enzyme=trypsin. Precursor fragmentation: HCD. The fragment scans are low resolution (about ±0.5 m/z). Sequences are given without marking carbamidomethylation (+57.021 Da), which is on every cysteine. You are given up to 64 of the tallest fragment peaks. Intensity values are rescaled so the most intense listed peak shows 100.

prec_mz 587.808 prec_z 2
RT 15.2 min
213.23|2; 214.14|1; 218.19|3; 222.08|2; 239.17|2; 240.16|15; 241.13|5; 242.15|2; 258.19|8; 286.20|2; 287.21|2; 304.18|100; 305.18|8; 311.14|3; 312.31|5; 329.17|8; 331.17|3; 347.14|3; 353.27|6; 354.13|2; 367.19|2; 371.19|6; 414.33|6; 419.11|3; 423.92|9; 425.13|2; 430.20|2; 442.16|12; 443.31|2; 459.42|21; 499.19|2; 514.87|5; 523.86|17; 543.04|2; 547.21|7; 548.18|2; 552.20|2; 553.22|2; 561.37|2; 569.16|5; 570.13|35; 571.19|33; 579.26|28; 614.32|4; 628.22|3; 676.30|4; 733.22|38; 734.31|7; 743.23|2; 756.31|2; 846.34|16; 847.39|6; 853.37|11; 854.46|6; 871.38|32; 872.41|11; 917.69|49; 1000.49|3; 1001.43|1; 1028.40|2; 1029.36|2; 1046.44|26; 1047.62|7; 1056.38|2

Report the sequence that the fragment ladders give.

Precursor neutral mass is 1173.601 Da (m/z 587.808, charge state 2+).

Reading from the C-terminal end, the y series starts at water plus a proton (19.018):
y2 304.18: +285.16 = a gap that may be E + R, or V + W (this step gives no order)
y3 419.11: +114.93 = D
y4 547.21: +128.10 = K/Q
y5 676.30: +129.09 = E
y6 733.22: +56.92 = G
y7 846.34: +113.12 = L/I
y9 1046.44: +200.10 = a gap that may be A + E, or L/I + S, or T + V (this step gives no order)
Delta mass, final y ion to intact peptide (MH+): 128.17 = K/Q

b series read N-terminus first; origin at a proton (1.007):
b2 258.19: +257.18 = a gap that may be A + W, or C(+57.02) + P, or E + K/Q, or R + T (this step gives no order)
b3 329.17: +70.98 = A
b4 442.16: +112.99 = L/I
b5 499.19: +57.03 = G
b6 628.22: +129.03 = E
b7 756.31: +128.09 = K/Q
b8 871.38: +115.07 = D
b9 1000.49: +129.11 = E
From the last b ion to the whole peptide (MH+ - H2O): 156.11 = R

The complement of y 1046.44 lies 129.01 from b 258.19: E

Calculated mass 1173.599 Da; matched peptide KEALGEKDER. The mass differences alone cannot distinguish L from I or K from Q.

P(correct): 99%
Annotation: y(2)+ (304.18) | y(3)+ (419.11) | y(4)+ (547.21) | y(5)+ (676.30) | y(6)+ (733.22) | y(6)++ (367.19) | y(7)+ (846.34) | y(7)++ (423.92) | y(8)++ (459.42) | y(9)+ (1046.44) | y(9)++ (523.86) | b(2)+ (258.19) | b(3)+ (329.17) | b(4)+ (442.16) | b(5)+ (499.19) | b(6)+ (628.22) | b(7)+ (756.31) | b(8)+ (871.38) | b(9)+ (1000.49) | y(9)-H2O+ (1028.40) | b(2)-H2O+ (240.16) | b(3)-H2O+ (311.14) | b(8)-H2O+ (853.37) | a(4)+ (414.33) | b(4)+ 13C (443.31) | y(4)+ 13C (548.18) | y(6)+ 13C (734.31) | y(7)+ 13C (847.39) | b(8)+ 13C (872.41) | b(9)+ 13C (1001.43) | y(9)+ 13C (1047.62)